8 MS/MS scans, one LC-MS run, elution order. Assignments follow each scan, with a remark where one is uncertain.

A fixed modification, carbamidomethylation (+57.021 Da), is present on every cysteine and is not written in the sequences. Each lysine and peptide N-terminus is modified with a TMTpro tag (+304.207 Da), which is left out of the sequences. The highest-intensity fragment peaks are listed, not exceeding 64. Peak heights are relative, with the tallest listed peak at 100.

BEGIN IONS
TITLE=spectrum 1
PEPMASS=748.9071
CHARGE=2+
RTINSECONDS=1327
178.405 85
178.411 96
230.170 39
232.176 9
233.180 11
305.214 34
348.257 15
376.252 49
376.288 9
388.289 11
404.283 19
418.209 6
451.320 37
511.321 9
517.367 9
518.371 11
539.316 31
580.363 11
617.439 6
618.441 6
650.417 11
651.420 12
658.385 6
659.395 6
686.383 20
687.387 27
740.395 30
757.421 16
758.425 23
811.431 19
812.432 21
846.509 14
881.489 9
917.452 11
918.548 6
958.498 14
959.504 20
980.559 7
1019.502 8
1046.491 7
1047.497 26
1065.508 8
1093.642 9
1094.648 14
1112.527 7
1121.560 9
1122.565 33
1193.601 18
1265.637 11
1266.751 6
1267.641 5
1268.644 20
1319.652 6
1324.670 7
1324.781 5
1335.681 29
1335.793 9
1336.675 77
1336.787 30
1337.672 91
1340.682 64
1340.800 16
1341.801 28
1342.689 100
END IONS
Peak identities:
305.214,whole tag
348.257,a1
376.252,b1
451.320,y1
511.321,a2
539.316,b2
580.363,y2
658.385,a3
686.383,b3
740.395,y3
757.421,b4
811.431,y4
917.452,b5
958.498,y5
1046.491,b6
1121.560,y6
Match: AYFACEK
How sure: secure
Lower-ranked matches: none close
Modifications: only the fixed ones
Precursor mass error: +0.4 ppm
Cleavages seen: 6 of 6
Residues the ladder does not order: none

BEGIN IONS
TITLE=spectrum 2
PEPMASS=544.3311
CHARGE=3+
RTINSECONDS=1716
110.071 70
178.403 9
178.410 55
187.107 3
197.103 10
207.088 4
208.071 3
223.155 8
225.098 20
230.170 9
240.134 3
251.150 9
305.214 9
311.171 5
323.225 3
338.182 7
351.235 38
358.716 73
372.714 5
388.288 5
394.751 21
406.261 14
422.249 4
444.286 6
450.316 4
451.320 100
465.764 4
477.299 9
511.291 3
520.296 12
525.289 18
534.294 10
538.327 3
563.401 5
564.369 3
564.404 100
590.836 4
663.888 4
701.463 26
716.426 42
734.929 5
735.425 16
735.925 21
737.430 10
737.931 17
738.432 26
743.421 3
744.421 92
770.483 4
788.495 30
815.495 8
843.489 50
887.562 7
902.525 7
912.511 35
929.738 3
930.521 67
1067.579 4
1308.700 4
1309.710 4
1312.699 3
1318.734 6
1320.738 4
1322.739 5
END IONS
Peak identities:
110.071,imm H
187.107,internal-VS
197.103,internal-SH-CO
207.088,internal-SH-H2O
223.155,internal-HL-CO
225.098,internal-SH
251.150,internal-HL
305.214,whole tag
338.182,internal-SHL
351.235,y3^2+
394.751,y4^2+
406.261,b1
444.286,y5^2+
451.320,y1
477.299,b2
525.289,b8-H2O^2+
534.294,b8^2+
538.327,precursor-H2O^3+
564.404,y2
590.836,b9^2+
701.463,y3
716.426,a5
744.421,b5
770.483,y4-H2O
788.495,y4
815.495,a6
843.489,b6
887.562,y5
902.525,a7
912.511,b7-H2O
930.521,b7
1067.579,b8
Match: TAD[-18.0106]GIVSHLK
How sure: probable
Lower-ranked matches: none close
Modifications: dehydration on D3
Precursor mass error: +0.9 ppm
Cleavages seen: 7 of 9
Protein: Protein disulfide-isomerase A3 (PDIA3, P30101)
Residues the ladder does not order: D3-I5

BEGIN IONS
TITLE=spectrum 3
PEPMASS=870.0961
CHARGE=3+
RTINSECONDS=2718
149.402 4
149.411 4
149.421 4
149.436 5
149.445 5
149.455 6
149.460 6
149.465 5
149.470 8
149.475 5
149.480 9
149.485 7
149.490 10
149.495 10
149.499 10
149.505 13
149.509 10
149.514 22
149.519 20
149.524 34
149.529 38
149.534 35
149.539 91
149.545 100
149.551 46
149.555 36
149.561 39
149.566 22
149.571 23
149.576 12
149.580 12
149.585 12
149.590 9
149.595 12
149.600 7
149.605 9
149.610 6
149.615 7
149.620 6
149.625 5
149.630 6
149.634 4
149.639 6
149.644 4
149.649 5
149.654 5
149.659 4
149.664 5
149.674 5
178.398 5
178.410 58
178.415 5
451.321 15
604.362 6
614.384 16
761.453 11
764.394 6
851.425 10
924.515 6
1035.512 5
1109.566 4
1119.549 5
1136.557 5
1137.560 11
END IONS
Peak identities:
451.321,y1
604.362,b3
614.384,y2
761.453,y3
764.394,b4
851.425,b5
924.515,y4
1035.512,b7
1136.557,b8
1137.560,b8 13C
Match: GLECSPSTPTM[+15.9949]NSYFYK isolated at M+2
How sure: uncertain
Lower-ranked matches: GLECSPSTPTM[+15.9949]N[+0.9840]SYFYK isolated at M+1 (outside chance)
The 1 Da shift has two readings: isotope or deamidation.
Protein: Protein VAC14 homolog (VAC14, Q08AM6)

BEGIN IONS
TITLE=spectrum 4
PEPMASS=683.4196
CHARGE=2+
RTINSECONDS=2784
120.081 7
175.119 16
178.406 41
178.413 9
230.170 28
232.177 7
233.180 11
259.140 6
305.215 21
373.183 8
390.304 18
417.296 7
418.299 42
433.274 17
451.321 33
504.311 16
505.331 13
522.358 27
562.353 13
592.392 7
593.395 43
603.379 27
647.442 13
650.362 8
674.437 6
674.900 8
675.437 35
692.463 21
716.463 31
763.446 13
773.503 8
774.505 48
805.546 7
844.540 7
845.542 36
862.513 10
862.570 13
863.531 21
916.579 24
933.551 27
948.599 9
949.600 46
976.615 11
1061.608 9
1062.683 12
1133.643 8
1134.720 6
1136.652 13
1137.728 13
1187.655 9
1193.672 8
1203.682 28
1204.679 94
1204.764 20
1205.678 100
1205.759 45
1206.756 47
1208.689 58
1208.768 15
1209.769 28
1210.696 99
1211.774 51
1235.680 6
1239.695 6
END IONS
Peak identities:
120.081,imm F
175.119,y1
259.140,y2-NH3
305.215,whole tag
373.183,y3-NH3
433.274,b1
504.311,b2
603.379,b3
650.362,y5
674.900,precursor-NH3^2+
716.463,b4
763.446,y6
862.513,y7
863.531,b5
933.551,y8
976.615,b6
Match: QAVIFINTR
How sure: uncertain
Lower-ranked matches: QAVIFLNTR (uncertain)
Leucine and isoleucine cannot be told apart here.

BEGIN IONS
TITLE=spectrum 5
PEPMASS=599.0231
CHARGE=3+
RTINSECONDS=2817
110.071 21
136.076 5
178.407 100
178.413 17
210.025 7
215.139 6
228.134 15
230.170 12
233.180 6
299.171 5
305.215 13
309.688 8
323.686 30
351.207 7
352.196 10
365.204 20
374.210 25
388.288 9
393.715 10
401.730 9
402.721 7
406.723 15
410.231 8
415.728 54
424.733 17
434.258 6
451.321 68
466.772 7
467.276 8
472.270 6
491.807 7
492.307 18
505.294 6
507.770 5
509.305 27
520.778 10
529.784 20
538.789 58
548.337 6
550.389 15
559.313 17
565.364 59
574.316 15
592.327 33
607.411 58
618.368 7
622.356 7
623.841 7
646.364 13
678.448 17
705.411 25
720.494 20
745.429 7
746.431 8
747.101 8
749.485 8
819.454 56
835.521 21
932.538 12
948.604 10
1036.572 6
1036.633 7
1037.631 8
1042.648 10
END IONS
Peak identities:
299.171,internal-LNA
305.215,whole tag
434.258,b1
451.321,y1
505.294,b2
548.337,y2-NH3
565.364,y2
574.316,b3-H2O
592.327,b3
678.448,y3
705.411,b4
749.485,y4
819.454,b5
932.538,b6
Match: EASINLNAINK
How sure: secure
Lower-ranked matches: none close
Modifications: only the fixed ones
Precursor mass error: -1.2 ppm
Cleavages seen: 10 of 10
Protein: Fructose-bisphosphate aldolase A (ALDOA, P04075)
Residues the ladder does not order: none

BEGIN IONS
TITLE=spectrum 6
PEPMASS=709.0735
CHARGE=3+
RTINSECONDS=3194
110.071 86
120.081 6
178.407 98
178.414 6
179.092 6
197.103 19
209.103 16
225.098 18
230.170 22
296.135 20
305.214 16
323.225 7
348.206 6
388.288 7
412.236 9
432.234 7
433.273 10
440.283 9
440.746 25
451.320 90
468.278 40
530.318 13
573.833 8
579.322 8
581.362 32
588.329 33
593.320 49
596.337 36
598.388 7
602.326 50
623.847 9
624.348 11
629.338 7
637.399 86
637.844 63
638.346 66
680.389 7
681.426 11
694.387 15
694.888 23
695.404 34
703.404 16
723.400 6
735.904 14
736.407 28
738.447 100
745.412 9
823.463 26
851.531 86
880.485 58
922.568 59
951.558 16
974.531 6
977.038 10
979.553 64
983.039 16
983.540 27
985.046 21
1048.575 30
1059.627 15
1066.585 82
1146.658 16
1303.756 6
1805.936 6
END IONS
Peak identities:
110.071,imm H
197.103,internal-SH-CO
209.103,internal-HA
225.098,internal-SH
296.135,internal-SHA
305.214,whole tag
440.283,a1
451.320,y1
468.278,b1
530.318,y6^2+
573.833,y7^2+
581.362,b2
593.320,b8-H2O^2+
602.326,b8^2+
629.338,b9-NH3^2+
637.399,y2
637.844,b9^2+
638.346,b9^2+ 13C
694.387,b10^2+
694.888,b10^2+ 13C
695.404,b3
703.404,precursor-NH3^3+
735.904,b11-H2O^2+
738.447,y3
823.463,b4
851.531,y4
880.485,b5
922.568,y5
951.558,a6
979.553,b6
1048.575,b7-H2O
1059.627,y6
1066.585,b7
1146.658,y7
Match: YINQGVSHALTWK
How sure: secure
Lower-ranked matches: none close
Modifications: only the fixed ones
Precursor mass error: +0.5 ppm
Cleavages seen: 12 of 12
Protein: Importin-7 (IPO7, O95373)
Residues the ladder does not order: none

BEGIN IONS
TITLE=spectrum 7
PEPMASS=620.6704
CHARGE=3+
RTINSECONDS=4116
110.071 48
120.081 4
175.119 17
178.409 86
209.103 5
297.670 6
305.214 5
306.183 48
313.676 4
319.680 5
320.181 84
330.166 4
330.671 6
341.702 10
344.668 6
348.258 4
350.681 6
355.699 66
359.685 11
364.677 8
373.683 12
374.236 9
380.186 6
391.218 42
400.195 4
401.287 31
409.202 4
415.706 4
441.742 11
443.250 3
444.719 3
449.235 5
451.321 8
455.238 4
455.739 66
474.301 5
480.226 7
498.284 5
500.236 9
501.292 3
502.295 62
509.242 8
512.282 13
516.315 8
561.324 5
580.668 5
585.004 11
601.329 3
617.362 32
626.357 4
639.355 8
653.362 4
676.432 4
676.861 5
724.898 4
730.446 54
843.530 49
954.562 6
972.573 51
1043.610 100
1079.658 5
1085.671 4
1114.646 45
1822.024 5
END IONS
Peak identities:
110.071,imm H
175.119,y1
305.214,whole tag
330.166,internal-ITD
364.677,b3-H2O^2+
373.683,b3^2+
400.195,b4-H2O^2+
401.287,y3
409.202,b4^2+
443.250,internal-IITD
444.719,b5^2+
500.236,b6-H2O^2+
509.242,b6^2+
516.315,y4
617.362,y5
730.446,y6
843.530,y7
954.562,y8-H2O
972.573,y8
1043.610,y9
1114.646,y10
Match: CQH[+15.9949]AAEIITDLLR
How sure: favoured
Lower-ranked matches: none close

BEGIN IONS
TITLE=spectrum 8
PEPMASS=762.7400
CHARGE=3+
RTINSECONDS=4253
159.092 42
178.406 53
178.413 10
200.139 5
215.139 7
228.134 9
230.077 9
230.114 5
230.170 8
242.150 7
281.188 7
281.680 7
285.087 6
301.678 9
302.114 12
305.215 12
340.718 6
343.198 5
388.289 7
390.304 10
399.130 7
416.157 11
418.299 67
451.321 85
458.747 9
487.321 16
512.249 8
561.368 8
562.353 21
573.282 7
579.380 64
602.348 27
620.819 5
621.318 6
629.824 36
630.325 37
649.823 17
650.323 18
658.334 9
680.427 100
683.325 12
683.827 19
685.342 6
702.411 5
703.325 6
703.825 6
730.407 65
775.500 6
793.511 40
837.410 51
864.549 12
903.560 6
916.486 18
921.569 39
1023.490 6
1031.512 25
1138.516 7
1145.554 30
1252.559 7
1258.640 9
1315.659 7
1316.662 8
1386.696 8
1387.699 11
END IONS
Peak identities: none
Match: unknown

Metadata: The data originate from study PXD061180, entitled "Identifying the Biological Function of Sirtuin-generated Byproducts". The sample was sourced from Homo sapiens. The sample: strain: HCT116; material: cell lysate; extract: soluble fraction after 48-58 °C heat gradient; multiplexed treatments: water control, O-acetyl-ADP-ribose, ADP-ribose, nicotinamide, NAD, AMP (1 mM each). The protein sample was treated with trypsin for digestion. Acquired on Orbitrap Fusion Lumos with HCD.